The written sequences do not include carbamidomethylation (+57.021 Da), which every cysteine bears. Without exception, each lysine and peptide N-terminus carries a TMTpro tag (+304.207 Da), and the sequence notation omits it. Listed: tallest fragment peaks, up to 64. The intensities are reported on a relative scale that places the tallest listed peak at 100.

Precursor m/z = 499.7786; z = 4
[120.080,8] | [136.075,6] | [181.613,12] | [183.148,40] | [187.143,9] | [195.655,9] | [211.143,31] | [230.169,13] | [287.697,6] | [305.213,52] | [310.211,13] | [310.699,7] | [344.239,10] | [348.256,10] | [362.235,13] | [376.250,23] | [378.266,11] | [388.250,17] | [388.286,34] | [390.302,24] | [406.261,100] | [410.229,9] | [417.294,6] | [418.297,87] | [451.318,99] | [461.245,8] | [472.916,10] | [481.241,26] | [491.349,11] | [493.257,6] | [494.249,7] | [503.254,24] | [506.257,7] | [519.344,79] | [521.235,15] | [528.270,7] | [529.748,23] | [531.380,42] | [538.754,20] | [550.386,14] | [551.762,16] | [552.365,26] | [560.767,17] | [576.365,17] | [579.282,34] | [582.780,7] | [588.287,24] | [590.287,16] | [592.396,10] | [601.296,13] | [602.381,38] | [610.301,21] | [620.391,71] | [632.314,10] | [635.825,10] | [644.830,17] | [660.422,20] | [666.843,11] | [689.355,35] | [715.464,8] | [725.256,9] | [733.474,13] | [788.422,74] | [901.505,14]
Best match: TLTIVDTGIGMTK with a calcium ion in place of two protons (+37.947 Da) (unlocalised)
ID confidence: low
Alternative assignments: TLTLVDTGIGMTK with a calcium ion in place of two protons (+37.947 Da); the site is not settled (low)
Leucine and isoleucine cannot be told apart here.
Precursor neutral mass: 1995.085 Da
Identified fragments (first sequence): 406.261 b1, 451.318 y1, 519.344 b2, 620.391 b3, 305.213 intact tag, 602.381 b3-H2O, 552.365 y2, 733.474 b4, 491.349 a2, 378.266 a1, 632.314 y9++, 592.396 a3, 715.464 b4-H2O, 582.780 y8++

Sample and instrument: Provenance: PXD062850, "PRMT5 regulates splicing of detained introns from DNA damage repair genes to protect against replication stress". This one is from Homo sapiens. Recorded for this sample: material: Merkel cell carcinoma cells. Enzyme used for proteolysis: trypsin. Instrument = Orbitrap Eclipse; fragmentation = HCD.